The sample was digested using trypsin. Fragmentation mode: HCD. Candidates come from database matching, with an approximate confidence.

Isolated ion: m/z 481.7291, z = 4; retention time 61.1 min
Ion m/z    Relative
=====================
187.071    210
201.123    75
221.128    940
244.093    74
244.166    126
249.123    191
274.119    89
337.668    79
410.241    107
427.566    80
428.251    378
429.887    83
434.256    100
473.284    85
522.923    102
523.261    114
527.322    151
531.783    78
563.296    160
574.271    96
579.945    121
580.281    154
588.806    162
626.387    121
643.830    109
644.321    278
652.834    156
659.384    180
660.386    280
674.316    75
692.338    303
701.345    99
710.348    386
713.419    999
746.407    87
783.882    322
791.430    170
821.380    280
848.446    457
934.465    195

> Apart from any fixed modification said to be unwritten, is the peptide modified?
None to report.

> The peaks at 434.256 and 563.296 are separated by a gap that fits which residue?
The two peaks differ by 129.040; this matches glutamate (E), residue mass 129.043.

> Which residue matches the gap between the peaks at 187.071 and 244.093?
Subtraction gives 57.022, which matches the residue mass of glycine (G) (57.021).

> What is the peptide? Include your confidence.
DAGNFDQNKLEEEMRK
How sure: confident

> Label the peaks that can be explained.
m/z 434.256: y_3
m/z 563.296: y_4
m/z 692.338: y_5
m/z 821.380: y_6
m/z 934.465: y_7
m/z 531.783: y_8^2
m/z 588.806: y_9^2
m/z 652.834: y_10^2
m/z 710.348: y_11^2
m/z 783.882: y_12^2
m/z 522.923: y_12^3
m/z 579.945: y_14^3
m/z 187.071: b_2
m/z 244.093: b_3
m/z 337.668: y_5-H2O^2
m/z 643.830: y_10-H2O^2
m/z 644.321: y_10-NH3^2
m/z 701.345: y_11-H2O^2
m/z 523.261: y_12^3 13C
m/z 580.281: y_14^3 13C

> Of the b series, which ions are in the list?
b2 and b3.

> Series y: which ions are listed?
y3, y4, y5, y6, y7, y8, y9, y10, y11, y12 and y14.

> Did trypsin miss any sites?
The peptide has 2, after K9 and R15.